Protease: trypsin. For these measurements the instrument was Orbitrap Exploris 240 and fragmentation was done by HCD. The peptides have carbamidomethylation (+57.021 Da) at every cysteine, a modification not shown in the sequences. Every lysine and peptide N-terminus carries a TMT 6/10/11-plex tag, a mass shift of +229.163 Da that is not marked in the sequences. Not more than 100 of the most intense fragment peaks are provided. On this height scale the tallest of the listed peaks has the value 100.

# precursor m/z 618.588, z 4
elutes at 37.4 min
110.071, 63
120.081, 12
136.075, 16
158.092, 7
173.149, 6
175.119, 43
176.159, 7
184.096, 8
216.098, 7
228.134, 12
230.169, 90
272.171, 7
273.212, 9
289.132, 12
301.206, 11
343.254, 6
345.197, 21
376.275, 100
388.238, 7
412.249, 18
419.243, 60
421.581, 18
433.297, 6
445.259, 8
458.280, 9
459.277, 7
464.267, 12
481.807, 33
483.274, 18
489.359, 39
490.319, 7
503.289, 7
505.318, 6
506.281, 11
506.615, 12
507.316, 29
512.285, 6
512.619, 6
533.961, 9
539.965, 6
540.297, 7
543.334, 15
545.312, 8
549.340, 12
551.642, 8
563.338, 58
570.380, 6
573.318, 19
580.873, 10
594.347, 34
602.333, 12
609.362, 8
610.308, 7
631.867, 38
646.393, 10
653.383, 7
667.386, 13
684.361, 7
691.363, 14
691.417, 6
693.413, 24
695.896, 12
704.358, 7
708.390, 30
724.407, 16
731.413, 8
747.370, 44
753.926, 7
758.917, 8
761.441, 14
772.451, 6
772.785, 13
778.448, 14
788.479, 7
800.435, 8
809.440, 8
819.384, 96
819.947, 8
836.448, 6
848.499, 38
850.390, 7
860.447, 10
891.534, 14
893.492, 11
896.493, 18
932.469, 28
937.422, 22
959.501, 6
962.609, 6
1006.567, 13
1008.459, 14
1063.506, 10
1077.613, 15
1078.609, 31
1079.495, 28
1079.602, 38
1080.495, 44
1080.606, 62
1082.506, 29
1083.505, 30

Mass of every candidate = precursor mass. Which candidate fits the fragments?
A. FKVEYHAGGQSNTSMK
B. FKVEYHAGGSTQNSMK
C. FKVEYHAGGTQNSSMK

FKVEYHAGGSTQNSMK, labeled B. Matches (b and y ions) = 15 for A, 17 for B and 14 for C.

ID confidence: 0.99
Fragment matches:
376.28 y1
507.32 y2
594.35 y3
708.39 y4
836.45 y5
962.61 b4
481.81 b4^2+
563.34 b5^2+
631.87 b6^2+
421.58 b6^3+
667.39 b7^2+
445.26 b7^3+
695.90 b8^2+
464.27 b8^3+
724.41 b9^2+
483.27 b9^3+
512.29 b10^3+
691.36 y4-17
758.92 b10-18^2+
809.44 b11-18^2+
110.07 imm. H
120.08 imm. F
136.08 imm. Y
230.17 tag ion
512.62 b10^3+ M+1
Probable co-eluting peptide: ASANMDLMR, charge 2, m/z 619.31; its peaks: y1 175.12, b2 388.24, y3 419.24, b3 459.28, b4 573.32, b5 704.36, b6 819.38, y7 850.39, b7 932.47, y8 937.42, b8 1063.51